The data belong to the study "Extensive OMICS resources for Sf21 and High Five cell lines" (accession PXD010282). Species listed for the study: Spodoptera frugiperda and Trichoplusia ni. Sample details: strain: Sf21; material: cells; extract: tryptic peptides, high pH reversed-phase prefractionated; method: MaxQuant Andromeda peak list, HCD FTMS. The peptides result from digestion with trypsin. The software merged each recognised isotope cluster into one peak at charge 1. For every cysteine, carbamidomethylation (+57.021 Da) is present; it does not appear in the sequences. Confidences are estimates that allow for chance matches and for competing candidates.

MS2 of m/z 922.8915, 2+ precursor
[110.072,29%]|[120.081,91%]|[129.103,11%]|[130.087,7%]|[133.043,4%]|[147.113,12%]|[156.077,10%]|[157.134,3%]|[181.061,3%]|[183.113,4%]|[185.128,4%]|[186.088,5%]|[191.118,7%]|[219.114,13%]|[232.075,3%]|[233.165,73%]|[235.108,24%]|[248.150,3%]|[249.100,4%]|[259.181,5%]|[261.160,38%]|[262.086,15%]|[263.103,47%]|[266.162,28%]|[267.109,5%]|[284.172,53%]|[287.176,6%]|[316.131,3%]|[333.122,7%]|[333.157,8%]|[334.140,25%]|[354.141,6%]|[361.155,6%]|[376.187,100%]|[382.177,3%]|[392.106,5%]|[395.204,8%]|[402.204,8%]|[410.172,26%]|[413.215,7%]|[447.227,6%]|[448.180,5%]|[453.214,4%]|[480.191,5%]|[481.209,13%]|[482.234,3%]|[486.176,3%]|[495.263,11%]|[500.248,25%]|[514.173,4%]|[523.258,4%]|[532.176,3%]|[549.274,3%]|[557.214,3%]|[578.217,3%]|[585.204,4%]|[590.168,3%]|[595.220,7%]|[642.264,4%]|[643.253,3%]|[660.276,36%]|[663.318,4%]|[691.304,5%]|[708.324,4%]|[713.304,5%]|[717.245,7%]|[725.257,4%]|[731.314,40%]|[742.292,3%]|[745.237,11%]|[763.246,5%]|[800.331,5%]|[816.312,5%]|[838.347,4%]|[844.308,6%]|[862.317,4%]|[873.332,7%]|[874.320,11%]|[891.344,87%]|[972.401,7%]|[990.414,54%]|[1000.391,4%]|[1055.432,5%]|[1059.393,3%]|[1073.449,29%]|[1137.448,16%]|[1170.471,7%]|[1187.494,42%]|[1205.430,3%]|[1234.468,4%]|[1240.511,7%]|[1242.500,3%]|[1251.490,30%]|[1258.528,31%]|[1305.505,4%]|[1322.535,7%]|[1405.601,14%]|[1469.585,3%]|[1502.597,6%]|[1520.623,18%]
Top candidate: IFDFANM[+15.9949]VCACSEHK [near certain]
PTMs: oxidation on M7 | Precursor error: -0.4 ppm | Cleavages seen: 13 of 14 | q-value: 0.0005 | Neutral mass: 1843.768 Da | Order taken from the database: I1-F2
Identified fragments: 110.07: imm H, 120.08: imm F, 129.10: y1-H2O, 130.09: y1-NH3, 133.04: imm C(cam), 147.11: y1, 186.09: int AN, 191.12: int FA-CO, 219.11: int FA, 232.08: int CA, 233.17: a2, 235.11: int FD-CO, 249.10: int EH-H2O, 261.16: b2, 262.09: int NM[+15.9949], 263.10: int FD, 266.16: y2-H2O, 267.11: int EH, 284.17: y2, 333.12: int ANM[+15.9949], 333.16: int FAN, 334.14: int DFA, 354.14: int SEH, 361.16: int NM[+15.9949]V, 376.19: b3, 392.11: int CAC, 395.20: y3-H2O, 410.17: int FDF, 413.22: y3, 448.18: int DFAN, 480.19: int FANM[+15.9949], 481.21: int FDFA, 482.23: y4-H2O, 495.26: a4, 500.25: y4, 514.17: int CSEH, 523.26: b4, 642.26: y5-H2O, 643.25: y5-NH3, 660.28: y5, 691.30: b6-NH3, 713.30: y6-H2O, 731.31: y6, 838.35: b7-NH3, 873.33: y7-H2O, 874.32: y7-NH3, 891.34: y7, 972.40: y8-H2O, 990.41: y8, 1073.45: y9-CH4SO, 1137.45: y9, 1187.49: y10-CH4SO, 1234.47: y10-NH3, 1251.49: y10, 1258.53: y11-CH4SO, 1305.51: y11-NH3, 1322.54: y11, 1405.60: y12-CH4SO, 1469.59: y12, 1520.62: y13-CH4SO